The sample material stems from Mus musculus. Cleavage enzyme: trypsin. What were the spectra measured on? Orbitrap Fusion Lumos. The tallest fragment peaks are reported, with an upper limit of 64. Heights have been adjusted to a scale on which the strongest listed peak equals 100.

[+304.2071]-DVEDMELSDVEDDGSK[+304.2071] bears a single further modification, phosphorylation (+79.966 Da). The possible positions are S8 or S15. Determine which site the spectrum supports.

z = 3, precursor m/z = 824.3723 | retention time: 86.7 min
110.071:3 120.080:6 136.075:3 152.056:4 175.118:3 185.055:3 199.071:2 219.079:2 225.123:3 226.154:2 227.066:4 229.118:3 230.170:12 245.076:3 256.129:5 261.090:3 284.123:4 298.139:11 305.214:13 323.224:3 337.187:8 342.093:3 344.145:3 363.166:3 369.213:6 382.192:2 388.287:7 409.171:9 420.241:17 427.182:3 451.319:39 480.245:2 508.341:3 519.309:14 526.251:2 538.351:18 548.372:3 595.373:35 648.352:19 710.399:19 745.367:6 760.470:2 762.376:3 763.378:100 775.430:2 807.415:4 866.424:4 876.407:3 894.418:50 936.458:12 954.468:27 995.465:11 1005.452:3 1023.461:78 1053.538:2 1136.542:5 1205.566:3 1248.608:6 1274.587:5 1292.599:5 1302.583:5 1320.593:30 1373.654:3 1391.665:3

Ion evidence (y3+ at 595.373, y4+ at 710.399 and y6+ at 954.468) fits S8, not S15. The modified site is S8, giving [+304.2071]-DVEDMELS[+79.9663]DVEDDGSK[+304.2071].

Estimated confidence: 0.99
Fragment assignments:
227.066  internal ED-H2O
229.118  internal VE
245.076  internal ED
261.090  internal ME
305.214  tag ion
344.145  internal VED
420.241  b1+
451.319  y1+
519.309  b2+
538.351  y2+
595.373  y3+
648.352  b3+
710.399  y4+
745.367  b4-H2O+
763.378  b4+
807.415  y5-H2O+
866.424  a5+
876.407  b5-H2O+
894.418  b5+
936.458  y6-H2O+
954.468  y6+
995.465  a6+
1005.452  b6-H2O+
1023.461  b6+
1053.538  y7+
1136.542  b7+
1205.566  b8-H3PO4+
1320.593  b9-H3PO4+